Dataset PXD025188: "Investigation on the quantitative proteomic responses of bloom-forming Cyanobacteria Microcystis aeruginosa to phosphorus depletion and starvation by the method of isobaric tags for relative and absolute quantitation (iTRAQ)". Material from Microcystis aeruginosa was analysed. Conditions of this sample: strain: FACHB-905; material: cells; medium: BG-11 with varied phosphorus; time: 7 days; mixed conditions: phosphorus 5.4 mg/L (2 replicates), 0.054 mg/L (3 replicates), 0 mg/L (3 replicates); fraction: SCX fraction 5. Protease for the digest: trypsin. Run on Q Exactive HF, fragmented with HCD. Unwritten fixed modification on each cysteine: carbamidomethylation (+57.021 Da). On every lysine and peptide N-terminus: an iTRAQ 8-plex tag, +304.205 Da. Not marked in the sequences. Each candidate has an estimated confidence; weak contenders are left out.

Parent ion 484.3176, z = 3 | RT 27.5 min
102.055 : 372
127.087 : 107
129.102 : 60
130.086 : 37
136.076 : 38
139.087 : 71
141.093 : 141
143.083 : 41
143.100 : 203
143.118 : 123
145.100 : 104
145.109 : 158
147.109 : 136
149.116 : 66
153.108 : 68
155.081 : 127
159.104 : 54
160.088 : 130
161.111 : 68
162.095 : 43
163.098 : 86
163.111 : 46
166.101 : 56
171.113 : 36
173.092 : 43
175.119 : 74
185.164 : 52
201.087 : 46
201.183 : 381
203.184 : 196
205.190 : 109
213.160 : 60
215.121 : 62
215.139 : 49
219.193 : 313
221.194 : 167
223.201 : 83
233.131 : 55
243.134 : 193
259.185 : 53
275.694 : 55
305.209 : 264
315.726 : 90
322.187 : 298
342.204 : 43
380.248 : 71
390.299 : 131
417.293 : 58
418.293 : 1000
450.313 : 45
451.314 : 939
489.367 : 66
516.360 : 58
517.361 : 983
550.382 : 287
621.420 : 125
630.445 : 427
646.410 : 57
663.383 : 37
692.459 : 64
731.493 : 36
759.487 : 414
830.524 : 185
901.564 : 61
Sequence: IVLEAAVK
Posterior probability: 0.99
Next best: nothing close
Modified residues: only the fixed ones; Calculated mass: 1449.9380 Da; Mass error: -4.9 ppm; Matched intensity: 60%; Backbone bonds with an ion: 7 of 7; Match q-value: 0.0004; Protein: Aldehyde-alcohol dehydrogenase (MAE_49340, B0JW13); Residues: 152-159; Residues whose order the peaks leave open: none
Annotated peaks:
102.055: immonium E
143.118: int. AV-CO
171.113: int. AV
173.092: int. EA-CO
185.164: int. VL-CO
201.087: int. EA
213.160: int. VL
215.139: int. LE-CO
243.134: int. LE
275.694: y2 2+
305.209: cleaved tag
390.299: a1
418.293: b1
451.314: y1
489.367: a2
517.361: b2
550.382: y2
621.420: y3
630.445: b3
692.459: y4
731.493: a4
759.487: b4
830.524: b5
901.564: b6